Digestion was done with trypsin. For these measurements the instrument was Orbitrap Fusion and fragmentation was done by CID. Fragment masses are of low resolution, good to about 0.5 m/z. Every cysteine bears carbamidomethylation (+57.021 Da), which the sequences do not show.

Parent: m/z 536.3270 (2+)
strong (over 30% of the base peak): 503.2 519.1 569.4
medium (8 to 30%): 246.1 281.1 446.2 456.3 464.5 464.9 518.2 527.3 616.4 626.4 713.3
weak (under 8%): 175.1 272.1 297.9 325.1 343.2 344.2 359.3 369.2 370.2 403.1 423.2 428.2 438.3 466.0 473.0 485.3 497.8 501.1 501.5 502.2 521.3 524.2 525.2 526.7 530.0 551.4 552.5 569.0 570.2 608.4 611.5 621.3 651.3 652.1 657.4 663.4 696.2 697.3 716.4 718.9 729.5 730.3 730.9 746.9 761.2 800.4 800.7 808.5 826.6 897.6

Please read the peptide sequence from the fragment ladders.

The uncharged mass of the precursor at m/z 536.3270 (2+) is 1070.639 Da.

Beginning at water plus a proton (19.018), read the y ions from the C-terminus:
y1 175.1: +156.1 = R
y2 246.1: +71.0 = A
y3 359.3: +113.2 = L/I
y4 446.2: +86.9 = S
y5 503.2: +57.0 = G
y6 616.4: +113.2 = L/I
y7 729.5: +113.1 = L/I
MH+ exceeds the last y ion by 342.1, corresponding to a gap that could be R + W

We read the b series from the N-terminus, starting from a proton (1.007):
b(n) 272.1: +271.1 = a gap that could be D + R
b(n) 343.2: +71.1 = A
b(n) 456.3: +113.1 = L/I
b(n) 569.4: +113.1 = L/I
b(n) 626.4: +57.0 = G
b(n) 826.6: +200.2 = a gap that could be A + E, or L/I + S, or T + V
b(n) 897.6: +71.0 = A
Mass difference, last b ion to MH+ minus H2O: 156.0 = R

Result: [271.1]ALLGSLAR, incomplete where a mass is shown. Read L as L or I.

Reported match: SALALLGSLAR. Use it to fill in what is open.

Gap 271.1 -> SAL (271.153)
Peptide mass: 1070.645 Da (calculated).

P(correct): 99%
Identified fragments:
503.2: y5
569.4: b6
527.3: parent-18^2
446.2: y4
616.4: y6
456.3: b5
626.4: b7
246.1: y2
438.3: b5-18
897.6: b10
343.2: b4
729.5: y7
608.4: b7-18
826.6: b9
551.4: b6-18
359.3: y3
272.1: b3
175.1: y1
485.3: y5-18
808.5: b9-18